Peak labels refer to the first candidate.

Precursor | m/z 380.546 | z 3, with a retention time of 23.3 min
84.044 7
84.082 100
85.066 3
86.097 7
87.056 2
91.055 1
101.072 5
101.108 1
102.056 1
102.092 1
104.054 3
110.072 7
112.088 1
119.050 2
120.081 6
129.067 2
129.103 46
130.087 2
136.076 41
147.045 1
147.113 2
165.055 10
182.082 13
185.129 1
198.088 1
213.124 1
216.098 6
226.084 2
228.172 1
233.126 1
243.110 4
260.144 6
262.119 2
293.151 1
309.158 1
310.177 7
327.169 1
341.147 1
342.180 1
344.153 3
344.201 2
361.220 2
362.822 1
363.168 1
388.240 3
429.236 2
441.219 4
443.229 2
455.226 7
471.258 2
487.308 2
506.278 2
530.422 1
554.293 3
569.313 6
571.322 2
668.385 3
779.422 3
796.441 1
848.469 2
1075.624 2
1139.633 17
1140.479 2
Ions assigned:
imm. Q-17	84.044
imm. K-17	84.082
imm. N	87.056
imm. Q	101.072
a1	101.108
imm. M	104.054
imm. Y	136.076
y1	182.082
b2-17	213.124
y2-17	293.151
y2	310.177
b3-17	327.169
int NQV	342.180
int KMK	388.240
y3	441.219
int TNQV	443.229
b4-17	455.226
int VKMK	487.308
b5-17	554.293
y4	569.313
b5	571.322
y5	668.385
y6-17	779.422
y6	796.441
p	1139.633
Best hit: KTNQVKMKY
Confidence: near certain
Elemental formula: C50H86N14O14S
Explained intensity: 63%
Bond coverage: 6 of 8
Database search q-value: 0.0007
Taxon: Homo sapiens
Precursor neutral mass: 1138.616 Da
Order taken from the database: K1-N3

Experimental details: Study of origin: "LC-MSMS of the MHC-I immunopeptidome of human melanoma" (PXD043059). Taxon: Homo sapiens. The sample: extract: MHC class I immunoprecipitated peptides. These peptides were analyzed without prior protease digestion. The mass spectrometer used for acquisition was orbitrap.